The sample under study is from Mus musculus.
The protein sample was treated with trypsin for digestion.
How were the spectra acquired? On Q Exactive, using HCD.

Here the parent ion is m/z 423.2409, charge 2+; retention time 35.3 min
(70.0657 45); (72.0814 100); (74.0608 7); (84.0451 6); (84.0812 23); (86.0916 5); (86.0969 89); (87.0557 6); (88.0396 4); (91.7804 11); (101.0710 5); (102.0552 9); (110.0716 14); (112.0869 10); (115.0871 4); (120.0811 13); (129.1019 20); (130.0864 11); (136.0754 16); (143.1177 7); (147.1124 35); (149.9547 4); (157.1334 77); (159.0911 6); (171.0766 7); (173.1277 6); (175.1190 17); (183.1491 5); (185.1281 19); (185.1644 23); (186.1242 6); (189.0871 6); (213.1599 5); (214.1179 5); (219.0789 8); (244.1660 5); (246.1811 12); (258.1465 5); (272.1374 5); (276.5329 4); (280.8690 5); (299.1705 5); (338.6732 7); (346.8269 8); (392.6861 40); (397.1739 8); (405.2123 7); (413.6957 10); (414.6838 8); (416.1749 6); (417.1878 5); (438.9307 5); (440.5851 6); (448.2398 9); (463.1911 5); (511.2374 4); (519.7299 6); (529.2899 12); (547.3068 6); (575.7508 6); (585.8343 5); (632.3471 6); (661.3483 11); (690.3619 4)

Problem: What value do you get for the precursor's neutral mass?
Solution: It comes to 844.467 Da, via (m/z − 1.00728) × 2.

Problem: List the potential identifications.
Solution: ALNVSDVK (near certain, 99%)

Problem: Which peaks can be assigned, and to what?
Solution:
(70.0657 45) ?; (72.0814 100) immonium V; (74.0608 7) ?; (84.0451 6) ?; (84.0812 23) immonium K-17; (86.0916 5) ?; (86.0969 89) immonium L/I; (87.0557 6) immonium N; (88.0396 4) immonium D; (91.7804 11) ?; (101.0710 5) ?; (102.0552 9) ?; (110.0716 14) ?; (112.0869 10) ?; (115.0871 4) ?; (120.0811 13) ?; (129.1019 20) y1-18; (130.0864 11) y1-17; (136.0754 16) ?; (143.1177 7) ?; (147.1124 35) y1; (149.9547 4) ?; (157.1334 77) a2; (159.0911 6) ?; (171.0766 7) ?; (173.1277 6) ?; (175.1190 17) ?; (183.1491 5) ?; (185.1281 19) b2; (185.1644 23) ?; (186.1242 6) internal NV-28; (189.0871 6) ?; (213.1599 5) ?; (214.1179 5) internal NV; (219.0789 8) ?; (244.1660 5) ?; (246.1811 12) y2; (258.1465 5) ?; (272.1374 5) ?; (276.5329 4) ?; (280.8690 5) ?; (299.1705 5) b3; (338.6732 7) ?; (346.8269 8) ?; (392.6861 40) ?; (397.1739 8) ?; (405.2123 7) ?; (413.6957 10) ?; (414.6838 8) ?; (416.1749 6) internal NVSD; (417.1878 5) ?; (438.9307 5) ?; (440.5851 6) ?; (448.2398 9) y4; (463.1911 5) ?; (511.2374 4) ?; (519.7299 6) ?; (529.2899 12) ?; (547.3068 6) y5; (575.7508 6) ?; (585.8343 5) ?; (632.3471 6) ?; (661.3483 11) y6; (690.3619 4) ?

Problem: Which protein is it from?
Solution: Cone cGMP-specific 3',5'-cyclic phosphodiesterase subunit alpha' (Pde6c, Q91ZQ1), residues 152 to 159.